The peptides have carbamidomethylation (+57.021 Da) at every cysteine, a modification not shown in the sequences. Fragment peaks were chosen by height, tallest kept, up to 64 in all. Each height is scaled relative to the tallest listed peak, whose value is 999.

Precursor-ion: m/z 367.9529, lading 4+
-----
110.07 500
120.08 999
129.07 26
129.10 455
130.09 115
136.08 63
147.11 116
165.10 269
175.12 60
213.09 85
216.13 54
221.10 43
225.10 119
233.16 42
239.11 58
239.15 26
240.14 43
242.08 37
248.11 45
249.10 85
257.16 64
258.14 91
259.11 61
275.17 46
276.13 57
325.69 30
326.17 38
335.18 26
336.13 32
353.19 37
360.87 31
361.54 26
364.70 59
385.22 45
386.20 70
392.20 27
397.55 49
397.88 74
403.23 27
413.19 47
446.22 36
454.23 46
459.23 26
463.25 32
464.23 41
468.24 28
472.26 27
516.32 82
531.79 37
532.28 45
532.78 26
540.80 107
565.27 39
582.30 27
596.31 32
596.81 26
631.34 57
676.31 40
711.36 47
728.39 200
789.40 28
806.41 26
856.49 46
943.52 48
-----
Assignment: IFQHSKPDLQQK
Probability correct: 0.99
Chemical formula: C66H105N19O19 | Monoisotopic mass: 1467.7834 Da | Precursor mass error: -0.6 ppm | Cleavages seen: 9 of 11 | From protein: NBAS subunit of NRZ tethering complex (NBAS, A2RRP1) | Position in protein: 972-983 | Protein's organism: Homo sapiens
Interpreted peaks:
110.07 → immonium H
120.08 → immonium F
129.10 → y(1)-H2O
130.09 → y(1)-NH3
147.11 → y(1)
213.09 → internal PD
216.13 → internal SK
225.10 → internal HS
233.16 → a(2)
257.16 → y(2)-H2O
258.14 → y(2)-NH3
275.17 → y(2)
276.13 → internal FQ
326.17 → internal PDL
335.18 → internal HSK-H2O
353.19 → internal HSK
360.87 → y(9)(3+)
364.70 → y(6)(2+)
385.22 → y(3)-H2O
386.20 → y(3)-NH3
403.23 → y(3)
413.19 → internal FQH
454.23 → internal PDLQ
468.24 → b(8)-H2O(2+)
472.26 → y(8)(2+)
516.32 → y(4)
531.79 → y(9)-H2O(2+)
532.28 → y(9)-NH3(2+)
540.80 → y(9)(2+)
596.31 → y(10)-NH3(2+)
631.34 → y(5)
711.36 → y(6)-NH3
728.39 → y(6)
856.49 → y(7)
943.52 → y(8)

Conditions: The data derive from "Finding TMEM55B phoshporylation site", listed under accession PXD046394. Biological source: Homo sapiens. The study asks how the lysosomal protein TMEM55B responds to oxidative stress, including its interactors, phosphorylation and ubiquitination. GFP-tagged wild-type TMEM55B was pulled down from U2OS cells treated with or without sodium arsenite, and the bound proteins were identified by mass spectrometry. Conditions of this sample: strain: U2OS; material: cells; genotype: TMEM55B wild type-GFP expression (adenovirus); treatment: sodium arsenite; dose: 300 µM; time: 2 h; extract: GFP pull-down, gel band, chymotrypsin digest. How were the spectra acquired? On Orbitrap Fusion Lumos, using HCD.